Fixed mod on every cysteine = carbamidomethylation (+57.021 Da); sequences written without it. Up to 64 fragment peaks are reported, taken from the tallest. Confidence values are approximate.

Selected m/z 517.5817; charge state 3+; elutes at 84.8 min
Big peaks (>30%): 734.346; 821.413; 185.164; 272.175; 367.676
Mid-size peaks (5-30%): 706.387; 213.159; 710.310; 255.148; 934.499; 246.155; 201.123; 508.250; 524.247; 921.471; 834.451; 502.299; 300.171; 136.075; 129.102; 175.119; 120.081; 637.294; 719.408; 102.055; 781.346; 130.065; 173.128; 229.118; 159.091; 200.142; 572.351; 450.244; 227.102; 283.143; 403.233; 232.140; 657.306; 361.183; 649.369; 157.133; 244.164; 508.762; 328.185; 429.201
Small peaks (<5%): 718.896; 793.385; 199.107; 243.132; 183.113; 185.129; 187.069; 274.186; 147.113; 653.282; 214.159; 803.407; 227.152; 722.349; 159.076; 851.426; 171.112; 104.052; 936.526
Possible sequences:
1) EVLEADLAGEYDAR: 0.90
Mods: none; Formula: C66H103N17O26; Monoisotopic mass: 1549.7260 Da; Precursor error: -1.8 ppm; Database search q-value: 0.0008; Measured neutral mass: 1549.723 Da
Peak annotations:
a1	102.055
immonium Y	136.075
y1	175.119
a2	201.123
b2	229.118
y2	246.155
y3	361.183
y4	524.247
y5	653.282
b6	657.306
y6	710.310
y7	781.346
Apparently also in the isolation window: VLDGFVERV/2 at m/z 517.29, with b2 213.159, y2 274.186, b3 328.185, y4 502.299, y5 649.369, y6 706.387, y7 821.413, y8 934.499

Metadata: Cleaved with trypsin. Acquisition: HCD on Orbitrap Exploris 480.